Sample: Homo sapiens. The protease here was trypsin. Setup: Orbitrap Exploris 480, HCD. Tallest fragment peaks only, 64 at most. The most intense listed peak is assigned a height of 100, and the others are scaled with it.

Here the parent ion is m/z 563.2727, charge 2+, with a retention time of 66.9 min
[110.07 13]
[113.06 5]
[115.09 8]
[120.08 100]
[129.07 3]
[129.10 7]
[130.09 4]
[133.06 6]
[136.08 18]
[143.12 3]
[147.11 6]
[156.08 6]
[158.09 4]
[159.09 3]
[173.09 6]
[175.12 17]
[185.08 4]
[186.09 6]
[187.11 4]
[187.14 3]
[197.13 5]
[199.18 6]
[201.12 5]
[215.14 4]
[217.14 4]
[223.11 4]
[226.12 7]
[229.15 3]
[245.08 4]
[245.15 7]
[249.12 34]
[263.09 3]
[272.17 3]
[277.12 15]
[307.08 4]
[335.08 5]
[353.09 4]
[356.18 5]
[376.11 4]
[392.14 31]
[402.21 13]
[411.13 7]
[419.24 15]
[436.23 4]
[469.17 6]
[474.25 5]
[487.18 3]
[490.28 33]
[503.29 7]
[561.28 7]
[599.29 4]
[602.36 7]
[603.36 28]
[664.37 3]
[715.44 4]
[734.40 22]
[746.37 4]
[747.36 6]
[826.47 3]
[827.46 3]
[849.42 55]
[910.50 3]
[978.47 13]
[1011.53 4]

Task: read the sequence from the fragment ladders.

Converting the precursor at m/z 563.2727 (2+) to neutral mass gives 1124.531 Da.

y ions read from the C-terminal end; the starting point is water plus a proton (19.018):
y1 175.12: +156.10 = R
y3 419.24: +244.12 = a gap that could be F + P, or L/I + M
y4 490.28: +71.04 = A
y5 603.36: +113.08 = L/I
y6 734.40: +131.04 = M
y7 849.42: +115.02 = D
y8 978.47: +129.05 = E
Between the last y ion and the whole peptide (MH+): 147.07 = F

b ions: N-terminus first, starting mass one proton (1.007):
b2 277.12: +276.11 = a gap that could be E + F
b3 392.14: +115.02 = D

Combined: FEDMLA[gap 244.12]R. These steps give only the mass of each gap. Any L could be I.

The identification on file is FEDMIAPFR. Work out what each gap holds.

244.12 Da is PF, whose residues add up to 244.121.
Calculated mass 1124.532 Da; observed 1124.531 Da.

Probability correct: 0.99
Assigned peaks: [(175.12, "y1"), (419.24, "y3"), (490.28, "y4"), (603.36, "y5"), (734.40, "y6"), (849.42, "y7"), (978.47, "y8"), (277.12, "b2"), (392.14, "b3"), (158.09, "y1-NH3"), (402.21, "y3-NH3"), (249.12, "a2"), (245.08, "int. ED"), (376.11, "int. EDM"), (120.08, "immonium F")]
Probably co-isolated: HNIAYFPQIVSVAAR [z=3] - b4 436.23, y5 503.29, b5 599.29, y6 602.36, y7 715.44, b6 746.37